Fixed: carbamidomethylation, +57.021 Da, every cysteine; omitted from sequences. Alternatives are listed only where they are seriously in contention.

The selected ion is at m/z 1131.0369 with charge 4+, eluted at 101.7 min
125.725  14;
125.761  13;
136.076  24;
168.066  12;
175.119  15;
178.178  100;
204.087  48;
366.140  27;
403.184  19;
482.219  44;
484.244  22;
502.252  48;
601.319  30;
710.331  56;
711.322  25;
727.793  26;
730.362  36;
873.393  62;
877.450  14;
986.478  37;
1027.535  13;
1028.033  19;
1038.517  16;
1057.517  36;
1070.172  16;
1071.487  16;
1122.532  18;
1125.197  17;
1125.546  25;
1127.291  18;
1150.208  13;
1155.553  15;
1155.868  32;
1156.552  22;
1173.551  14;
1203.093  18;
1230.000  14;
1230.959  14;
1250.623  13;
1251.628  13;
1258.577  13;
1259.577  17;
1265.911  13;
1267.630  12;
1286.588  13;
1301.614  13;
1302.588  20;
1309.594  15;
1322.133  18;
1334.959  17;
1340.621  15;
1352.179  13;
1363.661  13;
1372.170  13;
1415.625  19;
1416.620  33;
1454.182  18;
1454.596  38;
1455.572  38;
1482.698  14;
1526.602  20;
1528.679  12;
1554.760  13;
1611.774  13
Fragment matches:
  175.12 y1
  482.22 y3
  710.33 y5
  873.39 y6
  986.48 y7
  1057.52 y8
  1415.63 y11
  1340.62 y22++
  403.18 b4
  502.25 b5
  601.32 b6
  730.36 b7
  1027.54 b19++
  484.24 b5-H2O
  1259.58 b12-H2O
  136.08 Imm-Y
  1028.03 b19++ M+1
  1416.62 y11 M+1
Candidate peptides:
1. VSDTVVEPYN(+0.98)ATLSVHQLVENTDETYSIDNEALYDICFR	40%
2. VSDTVVEPYNATLSVHQ(+0.98)LVENTDETYSIDNEALYDICFR	25%
3. VSDTVVEPYNATLSVHQLVENTDETYSIDNEALYDICFR selected as M+1	15%
4. VSDTVVEPYNATLSVHQLVEN(+0.98)TDETYSIDNEALYDICFR	5%

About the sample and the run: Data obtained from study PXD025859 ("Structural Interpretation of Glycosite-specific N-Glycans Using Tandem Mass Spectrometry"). Sample conditions: organism: Mus musculus; material: brain; treatment: sialidase. Protease for the digest: trypsin. These are HCD spectra acquired on Orbitrap Fusion Lumos.